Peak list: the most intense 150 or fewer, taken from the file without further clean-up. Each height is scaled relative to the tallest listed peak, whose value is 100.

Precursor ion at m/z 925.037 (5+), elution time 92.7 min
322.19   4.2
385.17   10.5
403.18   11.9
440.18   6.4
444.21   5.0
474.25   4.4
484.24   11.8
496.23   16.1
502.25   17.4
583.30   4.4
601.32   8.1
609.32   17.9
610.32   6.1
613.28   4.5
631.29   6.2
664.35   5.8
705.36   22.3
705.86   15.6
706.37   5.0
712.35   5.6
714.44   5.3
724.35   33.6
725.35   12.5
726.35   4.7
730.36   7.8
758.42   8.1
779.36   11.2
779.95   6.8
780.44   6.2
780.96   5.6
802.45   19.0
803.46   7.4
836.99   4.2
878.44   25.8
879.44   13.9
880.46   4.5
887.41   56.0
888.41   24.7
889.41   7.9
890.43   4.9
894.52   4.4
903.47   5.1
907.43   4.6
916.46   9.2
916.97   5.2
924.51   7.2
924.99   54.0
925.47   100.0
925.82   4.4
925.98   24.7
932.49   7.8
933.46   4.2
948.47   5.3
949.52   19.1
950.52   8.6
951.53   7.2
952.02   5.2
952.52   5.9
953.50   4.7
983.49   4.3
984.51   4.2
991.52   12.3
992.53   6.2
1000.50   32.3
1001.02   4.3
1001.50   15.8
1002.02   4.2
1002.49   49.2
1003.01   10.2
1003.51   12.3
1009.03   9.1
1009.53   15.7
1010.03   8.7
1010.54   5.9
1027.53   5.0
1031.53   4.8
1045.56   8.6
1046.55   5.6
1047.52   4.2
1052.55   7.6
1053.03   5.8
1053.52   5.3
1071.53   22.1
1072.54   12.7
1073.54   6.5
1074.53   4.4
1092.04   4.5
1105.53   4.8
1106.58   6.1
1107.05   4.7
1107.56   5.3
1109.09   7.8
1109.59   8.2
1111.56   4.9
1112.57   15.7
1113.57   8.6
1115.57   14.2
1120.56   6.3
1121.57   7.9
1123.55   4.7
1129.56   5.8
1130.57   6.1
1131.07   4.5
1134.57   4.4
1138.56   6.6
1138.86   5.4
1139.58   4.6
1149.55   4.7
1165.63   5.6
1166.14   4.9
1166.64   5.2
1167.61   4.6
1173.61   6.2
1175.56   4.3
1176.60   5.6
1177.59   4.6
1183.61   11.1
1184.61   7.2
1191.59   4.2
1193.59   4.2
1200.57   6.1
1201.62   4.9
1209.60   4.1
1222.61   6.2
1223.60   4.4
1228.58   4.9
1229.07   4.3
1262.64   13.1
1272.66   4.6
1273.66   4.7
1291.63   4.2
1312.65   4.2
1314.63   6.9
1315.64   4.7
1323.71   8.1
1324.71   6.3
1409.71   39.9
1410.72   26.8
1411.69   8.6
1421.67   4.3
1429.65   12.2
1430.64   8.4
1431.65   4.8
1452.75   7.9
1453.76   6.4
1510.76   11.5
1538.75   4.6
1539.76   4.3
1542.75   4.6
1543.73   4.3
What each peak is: 322.19 y2 | 385.17 b4-H2O | 403.18 b4 | 444.21 y6++ | 474.25 a5 | 484.24 b5-H2O | 496.23 y3 | 502.25 b5 | 583.30 b6-H2O | 601.32 b6 | 609.32 y4 | 610.32 y4 13C | 712.35 b7-H2O | 724.35 y5 | 725.35 y5 13C | 726.35 y5 13C2 | 730.36 b7 | 887.41 y6 | 888.41 y6 13C | 889.41 y6 13C2 | 984.51 b18++ | 1000.50 y7 | 1001.50 y7 13C | 1071.53 y8 | 1072.54 y8 13C | 1073.54 y8 13C2 | 1149.55 y28+++ | 1175.56 b11 | 1200.57 y9 | 1314.63 y10 | 1315.64 y10 13C | 1429.65 y11 | 1430.64 y11 13C | 1431.65 y11 13C2 | 1542.75 y12
Interpretation: VSDTVVEPYNATLSIHQLVENTDETYC[Carbamidomethyl]IDNEALYDIC[Propionamide]FR
Probability: 40%
Precursor neutral mass: 4620.149 Da

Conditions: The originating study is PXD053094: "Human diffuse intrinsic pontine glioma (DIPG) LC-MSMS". The sample was taken from Homo sapiens. Conditions of this sample: material: anti-Flag immunoprecipitate from whole-cell lysate; extract: Flag affinity pull-down, SDS-PAGE gel bands. Proteolysis was carried out with trypsin. Note that the data were acquired on Q Exactive HF with HCD fragmentation.